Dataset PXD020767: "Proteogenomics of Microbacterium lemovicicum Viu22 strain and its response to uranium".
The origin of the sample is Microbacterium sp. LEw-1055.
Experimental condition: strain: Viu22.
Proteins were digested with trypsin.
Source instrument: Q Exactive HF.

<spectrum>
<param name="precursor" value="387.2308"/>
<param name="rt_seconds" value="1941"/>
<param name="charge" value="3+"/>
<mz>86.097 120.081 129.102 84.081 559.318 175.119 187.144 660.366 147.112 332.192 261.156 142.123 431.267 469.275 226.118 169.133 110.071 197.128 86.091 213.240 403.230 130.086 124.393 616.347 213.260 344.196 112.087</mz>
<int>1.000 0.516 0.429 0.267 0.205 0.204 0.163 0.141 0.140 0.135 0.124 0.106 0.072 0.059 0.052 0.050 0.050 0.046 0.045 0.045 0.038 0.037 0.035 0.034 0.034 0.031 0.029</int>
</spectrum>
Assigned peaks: [(147.112, "y1"), (261.156, "y2"), (332.192, "y3"), (431.267, "y4"), (469.275, "b5"), (616.347, "b6"), (129.102, "y1-18"), (130.086, "y1-17"), (169.133, "internal PV-28"), (197.128, "internal PV"), (344.196, "internal PVF"), (84.081, "K-17 immonium"), (86.097, "L/I immonium"), (120.081, "F immonium")]
Suggested sequence: SGKPVFLVANK (0.90)
Chemical formula: C54H90N14O14
Bond coverage: 6 of 10
From protein: GTPase Der (der, A0A4Y4BCM1)
Position in protein: 172-182
Precursor neutral mass: 1158.671 Da
Residues whose order the peaks leave open: S1-V5